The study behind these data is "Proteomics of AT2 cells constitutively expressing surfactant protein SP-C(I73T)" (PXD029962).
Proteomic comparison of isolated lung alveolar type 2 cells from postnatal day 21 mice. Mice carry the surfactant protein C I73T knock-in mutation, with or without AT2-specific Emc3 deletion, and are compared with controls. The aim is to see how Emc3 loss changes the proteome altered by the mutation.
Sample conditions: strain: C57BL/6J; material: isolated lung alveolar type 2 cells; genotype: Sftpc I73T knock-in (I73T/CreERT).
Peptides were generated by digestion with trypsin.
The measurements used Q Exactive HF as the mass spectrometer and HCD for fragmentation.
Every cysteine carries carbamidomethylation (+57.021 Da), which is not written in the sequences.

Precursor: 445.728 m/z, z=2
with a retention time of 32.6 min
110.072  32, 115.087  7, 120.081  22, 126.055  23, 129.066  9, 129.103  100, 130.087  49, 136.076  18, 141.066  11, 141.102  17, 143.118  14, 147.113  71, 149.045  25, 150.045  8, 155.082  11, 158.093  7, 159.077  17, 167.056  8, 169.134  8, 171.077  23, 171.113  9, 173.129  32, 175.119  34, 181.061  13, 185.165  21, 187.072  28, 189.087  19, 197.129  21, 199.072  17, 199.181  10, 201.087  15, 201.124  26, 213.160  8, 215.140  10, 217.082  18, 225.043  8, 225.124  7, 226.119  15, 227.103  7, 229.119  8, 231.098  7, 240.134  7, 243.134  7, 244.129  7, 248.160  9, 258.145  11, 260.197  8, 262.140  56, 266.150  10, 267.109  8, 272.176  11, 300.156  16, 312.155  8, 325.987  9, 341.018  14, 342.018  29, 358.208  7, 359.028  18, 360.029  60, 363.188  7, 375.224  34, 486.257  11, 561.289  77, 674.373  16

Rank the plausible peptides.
{"ESLGELDK": 0.99}

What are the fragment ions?
y1-H2O	129.103
y5	561.289
y1	147.113
y2	262.140
y1-NH3	130.087
y3	375.224
a2	189.087
b2	217.082
b2-H2O	199.072
internal-LGE	300.156
y6	674.373
y4-H2O	486.257
internal-SLG	258.145
b3-H2O	312.155
y2-H2O	244.129
internal-SLG-H2O	240.134

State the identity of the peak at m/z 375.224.
m/z 375.224 is assigned as y3, that is, the last 3 residues (LDK), charge 1+.

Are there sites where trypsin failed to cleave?
None were missed.

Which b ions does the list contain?
b2.